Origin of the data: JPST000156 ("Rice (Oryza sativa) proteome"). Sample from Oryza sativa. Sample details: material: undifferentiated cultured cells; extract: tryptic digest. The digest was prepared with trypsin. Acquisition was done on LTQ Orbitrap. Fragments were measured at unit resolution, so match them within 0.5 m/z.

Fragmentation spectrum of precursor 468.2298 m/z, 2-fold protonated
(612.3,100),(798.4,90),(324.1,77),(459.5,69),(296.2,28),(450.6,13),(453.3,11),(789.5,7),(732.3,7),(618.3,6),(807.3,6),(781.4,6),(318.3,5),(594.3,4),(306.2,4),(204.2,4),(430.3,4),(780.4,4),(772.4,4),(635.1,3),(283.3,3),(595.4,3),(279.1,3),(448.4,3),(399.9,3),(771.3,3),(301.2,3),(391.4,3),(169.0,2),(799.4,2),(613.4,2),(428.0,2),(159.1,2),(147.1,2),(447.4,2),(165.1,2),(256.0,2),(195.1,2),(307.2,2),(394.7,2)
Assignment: HWFFNGK
Estimated confidence: secure
Modifications: none | Monoisotopic mass: 934.4450 Da | Precursor mass error: +0.1 ppm | Explained intensity: 87% | Backbone bonds with an ion: 5 of 6 | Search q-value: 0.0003 | Observed mass: 934.445 Da | Residues whose order the peaks leave open: none
Fragment ions:
(612.3,100) = y5,(798.4,90) = y6,(324.1,77) = b2,(459.5,69) = precursor-18^2+,(296.2,28) = a2,(450.6,13) = n/a,(453.3,11) = b3-18,(789.5,7) = n/a,(732.3,7) = b5,(618.3,6) = b4,(807.3,6) = n/a,(781.4,6) = y6-17,(318.3,5) = y3,(594.3,4) = y5-18,(306.2,4) = b2-18,(204.2,4) = y2,(430.3,4) = n/a,(780.4,4) = y6-18,(772.4,4) = b6-17,(635.1,3) = n/a,(283.3,3) = n/a,(595.4,3) = n/a,(279.1,3) = n/a,(448.4,3) = n/a,(399.9,3) = n/a,(771.3,3) = b6-18,(301.2,3) = y3-17,(391.4,3) = n/a,(169.0,2) = n/a,(799.4,2) = y6 iso1,(613.4,2) = y5 iso1,(428.0,2) = n/a,(159.1,2) = W immonium,(147.1,2) = y1,(447.4,2) = n/a,(165.1,2) = n/a,(256.0,2) = n/a,(195.1,2) = n/a,(307.2,2) = n/a,(394.7,2) = n/a